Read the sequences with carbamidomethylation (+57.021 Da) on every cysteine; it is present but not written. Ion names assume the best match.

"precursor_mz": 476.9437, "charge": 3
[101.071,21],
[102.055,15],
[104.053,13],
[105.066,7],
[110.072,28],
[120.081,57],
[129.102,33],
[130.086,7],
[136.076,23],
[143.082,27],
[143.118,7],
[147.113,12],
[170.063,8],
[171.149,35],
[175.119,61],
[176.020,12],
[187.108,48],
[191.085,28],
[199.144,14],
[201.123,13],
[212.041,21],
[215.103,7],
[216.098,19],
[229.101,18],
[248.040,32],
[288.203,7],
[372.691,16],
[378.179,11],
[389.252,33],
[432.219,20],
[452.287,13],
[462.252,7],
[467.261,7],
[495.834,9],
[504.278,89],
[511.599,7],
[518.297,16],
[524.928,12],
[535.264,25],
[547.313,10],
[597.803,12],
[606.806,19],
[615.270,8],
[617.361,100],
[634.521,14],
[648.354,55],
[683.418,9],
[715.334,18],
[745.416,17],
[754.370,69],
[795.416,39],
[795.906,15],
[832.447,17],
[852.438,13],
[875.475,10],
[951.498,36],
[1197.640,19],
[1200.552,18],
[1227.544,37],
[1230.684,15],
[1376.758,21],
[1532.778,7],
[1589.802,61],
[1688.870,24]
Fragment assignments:
y1 +R	175.119
y2 +L	288.203
y3 +T	389.252
y4 +D	504.278
y5 +L	617.361
y6 +Q	745.416
y7 +S	832.447
b2-18(2+)	120.081
b4-17	452.287
a1	101.071
Leading candidate: QKVLQSQLDTLR - 99%
Mods: none
Molecular formula: C61H109N19O20
Calculated monoisotopic mass: 1427.8096 Da
Bond coverage: 7 of 11
Source protein: Tripartite motif-containing protein 3 (TRIM3, O75382)
Location: 231-242

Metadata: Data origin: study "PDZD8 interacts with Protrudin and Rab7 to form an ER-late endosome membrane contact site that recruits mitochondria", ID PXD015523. Origin (species): Homo sapiens. Sample details: strain: HCT116; material: cells; treatment: DSP crosslinking; extract: immunoprecipitation, on-bead tryptic digest. The digestion used trypsin. Instrument used: Q Exactive Plus. These are deconvoluted peaks, so an ion of higher charge, the precursor included, can appear at its 1+ m/z.